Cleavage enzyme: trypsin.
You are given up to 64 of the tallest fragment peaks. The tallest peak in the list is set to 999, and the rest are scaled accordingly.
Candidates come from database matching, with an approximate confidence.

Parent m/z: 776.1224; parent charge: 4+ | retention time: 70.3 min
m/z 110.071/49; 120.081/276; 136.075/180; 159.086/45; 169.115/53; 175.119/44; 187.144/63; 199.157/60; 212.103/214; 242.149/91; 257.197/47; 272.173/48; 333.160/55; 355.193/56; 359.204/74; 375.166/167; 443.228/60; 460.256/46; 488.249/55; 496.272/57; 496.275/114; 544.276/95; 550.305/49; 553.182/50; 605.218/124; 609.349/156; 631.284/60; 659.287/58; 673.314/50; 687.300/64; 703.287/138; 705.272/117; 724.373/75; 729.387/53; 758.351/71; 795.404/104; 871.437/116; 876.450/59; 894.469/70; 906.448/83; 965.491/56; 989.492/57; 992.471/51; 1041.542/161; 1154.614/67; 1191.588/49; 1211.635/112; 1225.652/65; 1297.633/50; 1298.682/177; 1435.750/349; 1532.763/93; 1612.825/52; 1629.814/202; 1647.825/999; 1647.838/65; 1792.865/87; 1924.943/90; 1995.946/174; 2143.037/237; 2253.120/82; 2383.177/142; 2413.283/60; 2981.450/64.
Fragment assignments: y1 +R = 175.12; y2 +P = 272.17; y3 +S = 359.20; y4 +H = 496.27; y5 +I = 609.35; y6 +D = 724.37; y7 +F = 871.44; y9 +GL = 1041.54; y10 +L = 1154.61; y11 +G = 1211.64; y12 +S = 1298.68; y13 +H = 1435.75; y15 +PN[Deamidated] = 1647.83; y17 +NY = 1924.94; y18 +A = 1995.95; y19 +F = 2143.04; y21+++ +LQ = 795.40; b5 = 605.22; y14-H2O = 1532.76; y15-H2O = 1629.81; y16-H2O = 1792.87; y18-H2O++ = 989.49; y20-H2O = 2253.12; int(PN) = 212.10; int(LQ) = 242.15; int(PNY) = 375.17; int(LQFA) = 460.26; int(PNYI) = 488.25; imm(H) = 110.07; imm(F) = 120.08; imm(Y) = 136.08
Plausible peptides:
1. DDPNYILQFANYPN[Deamidated]HSGLGLFDIHSPR	80%
2. DDPNYILQFAN[Deamidated]YPNHSGLGLFDIHSPR	15%
The site of the modification is ambiguous.